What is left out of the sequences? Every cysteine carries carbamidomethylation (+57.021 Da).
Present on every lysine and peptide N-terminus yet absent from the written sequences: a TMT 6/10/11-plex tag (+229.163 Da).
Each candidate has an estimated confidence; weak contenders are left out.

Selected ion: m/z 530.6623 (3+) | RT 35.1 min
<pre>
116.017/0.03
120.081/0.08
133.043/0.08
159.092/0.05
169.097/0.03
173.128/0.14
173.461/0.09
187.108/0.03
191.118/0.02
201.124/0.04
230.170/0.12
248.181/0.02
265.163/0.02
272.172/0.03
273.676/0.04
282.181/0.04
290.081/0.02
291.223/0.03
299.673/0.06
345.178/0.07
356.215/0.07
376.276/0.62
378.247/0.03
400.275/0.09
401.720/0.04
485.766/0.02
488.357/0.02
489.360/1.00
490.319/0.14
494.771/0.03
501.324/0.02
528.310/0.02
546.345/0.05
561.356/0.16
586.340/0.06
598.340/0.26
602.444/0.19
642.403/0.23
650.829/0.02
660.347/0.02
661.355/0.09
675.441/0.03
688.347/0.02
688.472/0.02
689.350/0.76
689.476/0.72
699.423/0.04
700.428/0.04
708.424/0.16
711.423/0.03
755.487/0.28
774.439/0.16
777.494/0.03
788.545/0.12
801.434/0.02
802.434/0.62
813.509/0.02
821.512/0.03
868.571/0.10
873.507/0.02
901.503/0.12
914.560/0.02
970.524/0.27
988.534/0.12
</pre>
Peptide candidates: {"GLECLVSILK": "99%"}
Modifications: only the fixed ones; Precursor error: +1.4 ppm; Share of listed intensity explained: 67%; Bond coverage: 7 of 9; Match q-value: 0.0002; Order not fixed by the main ion series: G1-L2, E3-C4
Assigned peaks: 133.043 -> immonium C(cam) | 169.097 -> internal-VS-H2O | 173.128 -> internal-SI-CO | 187.108 -> internal-VS | 201.124 -> internal-SI | 230.170 -> intact tag | 290.081 -> internal-EC | 376.276 -> y1 | 400.275 -> b2 | 489.360 -> y2 | 501.324 -> a3 | 602.444 -> y3 | 661.355 -> a4 | 689.350 -> b4 | 689.476 -> y4 | 774.439 -> a5 | 788.545 -> y5 | 802.434 -> b5 | 873.507 -> a6 | 901.503 -> b6 | 970.524 -> b7-H2O | 988.534 -> b7

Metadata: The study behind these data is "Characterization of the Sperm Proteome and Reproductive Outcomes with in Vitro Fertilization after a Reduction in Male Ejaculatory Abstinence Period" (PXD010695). Sampled organism(s): Homo sapiens. The sample: material: sperm from semen; clinical group: normal. The proteins underwent trypsin digestion. Spectra were acquired by HCD fragmentation; the instrument was Orbitrap Fusion.